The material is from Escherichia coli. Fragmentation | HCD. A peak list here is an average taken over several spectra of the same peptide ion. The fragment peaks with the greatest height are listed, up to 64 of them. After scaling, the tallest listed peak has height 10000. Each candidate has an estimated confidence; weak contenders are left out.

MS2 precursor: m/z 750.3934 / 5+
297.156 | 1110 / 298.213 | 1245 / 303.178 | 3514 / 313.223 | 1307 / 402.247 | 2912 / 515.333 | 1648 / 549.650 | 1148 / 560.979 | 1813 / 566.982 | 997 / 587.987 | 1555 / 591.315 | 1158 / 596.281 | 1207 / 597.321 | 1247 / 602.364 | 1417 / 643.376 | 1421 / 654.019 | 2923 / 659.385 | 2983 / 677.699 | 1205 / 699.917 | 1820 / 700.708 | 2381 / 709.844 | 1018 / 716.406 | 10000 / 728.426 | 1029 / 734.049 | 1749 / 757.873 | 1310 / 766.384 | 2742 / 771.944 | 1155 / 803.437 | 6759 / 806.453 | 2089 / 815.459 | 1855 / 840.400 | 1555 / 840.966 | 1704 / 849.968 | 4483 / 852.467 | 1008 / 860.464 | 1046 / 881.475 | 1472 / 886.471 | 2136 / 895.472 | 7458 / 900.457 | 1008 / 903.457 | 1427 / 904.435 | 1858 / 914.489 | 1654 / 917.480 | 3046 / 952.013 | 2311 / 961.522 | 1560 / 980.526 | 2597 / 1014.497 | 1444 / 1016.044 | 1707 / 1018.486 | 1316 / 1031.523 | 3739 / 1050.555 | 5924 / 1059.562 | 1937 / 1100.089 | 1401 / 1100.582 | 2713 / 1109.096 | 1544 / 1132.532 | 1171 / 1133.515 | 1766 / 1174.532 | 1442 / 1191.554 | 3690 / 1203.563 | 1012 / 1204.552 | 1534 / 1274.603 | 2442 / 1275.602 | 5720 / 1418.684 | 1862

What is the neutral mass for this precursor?
The value is 3746.931 Da, the product of (m/z − 1.00728) and 5.

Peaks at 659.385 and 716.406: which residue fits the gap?
With a residue mass of 57.021, glycine (G) matches the gap of 57.021.

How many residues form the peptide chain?
Its length is 37 residues.

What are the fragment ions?
y2 303.178 | b3 313.223 | y3 402.247 | y4 515.333 | y11 2+ 596.281 | b17 3+ 597.321 | y5 602.364 | b12 2+ 643.376 | b19 3+ 654.019 | y6 659.385 | b20 3+ 677.699 | b13 2+ 699.917 | y14 2+ 709.844 | y7 716.406 | b14 2+ 728.426 | y15-NH3 2+ 757.873 | y15 2+ 766.384 | b15 2+ 771.944 | y8 803.437 | b16-H2O 2+ 806.453 | b16 2+ 815.459 | b17-H2O 2+ 886.471 | b17 2+ 895.472 | y9-NH3 900.457 | y9 917.480 | b18 2+ 952.013 | b19 2+ 980.526 | y10-NH3 1014.497 | b20 2+ 1016.044 | y10 1031.523 | b21-H2O 2+ 1050.555 | b21 2+ 1059.562 | b22-H2O 2+ 1100.089 | b22-NH3 2+ 1100.582 | b22 2+ 1109.096 | y11-NH3 1174.532 | y11 1191.554 | y14 1418.684

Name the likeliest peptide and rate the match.
ALKPLGREPHSVIGSSC[Carbamidomethyl]IGASVIGGIC[Carbamidomethyl]NNSGGSLVQR (firm, 99%)